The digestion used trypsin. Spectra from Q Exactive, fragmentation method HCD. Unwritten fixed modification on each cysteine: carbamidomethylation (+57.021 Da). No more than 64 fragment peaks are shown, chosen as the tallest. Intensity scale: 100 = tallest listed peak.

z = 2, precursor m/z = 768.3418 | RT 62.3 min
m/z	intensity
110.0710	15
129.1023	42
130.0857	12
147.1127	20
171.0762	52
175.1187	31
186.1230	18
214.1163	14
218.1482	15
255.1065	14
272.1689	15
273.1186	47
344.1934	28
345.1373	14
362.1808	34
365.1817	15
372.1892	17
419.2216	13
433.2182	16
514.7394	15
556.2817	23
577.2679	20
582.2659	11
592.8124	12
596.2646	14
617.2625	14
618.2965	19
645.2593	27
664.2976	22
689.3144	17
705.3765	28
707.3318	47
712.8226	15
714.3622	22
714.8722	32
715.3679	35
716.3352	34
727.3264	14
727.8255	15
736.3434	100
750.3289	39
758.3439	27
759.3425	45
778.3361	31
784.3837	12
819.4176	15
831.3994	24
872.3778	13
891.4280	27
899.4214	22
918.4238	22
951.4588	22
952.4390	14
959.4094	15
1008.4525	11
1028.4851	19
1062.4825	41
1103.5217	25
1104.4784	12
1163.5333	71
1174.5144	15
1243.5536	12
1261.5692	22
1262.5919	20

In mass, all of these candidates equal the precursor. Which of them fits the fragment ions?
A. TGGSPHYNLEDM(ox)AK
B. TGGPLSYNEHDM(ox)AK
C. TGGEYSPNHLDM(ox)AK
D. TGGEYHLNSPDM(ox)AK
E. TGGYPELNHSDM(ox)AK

TGGEYHLNSPDM(ox)AK (D).

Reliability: 99%
Identified fragments:
736.3434: precursor-CH4SO 2+
759.3425: precursor-H2O 2+
129.1023: y1-H2O
778.3361: y7
758.3439: b7
891.4280: y8
645.2593: b6
664.2976: y6
147.1127: y1
577.2679: y5
1028.4851: y9
689.3144: y12 2+
218.1482: y2
514.7394: y9 2+
959.4094: b9
365.1817: y3
1174.5144: y10-NH3
110.0710: imm H
617.2625: a6
596.2646: y10 2+
345.1373: b4
872.3778: b8
130.0857: y1-NH3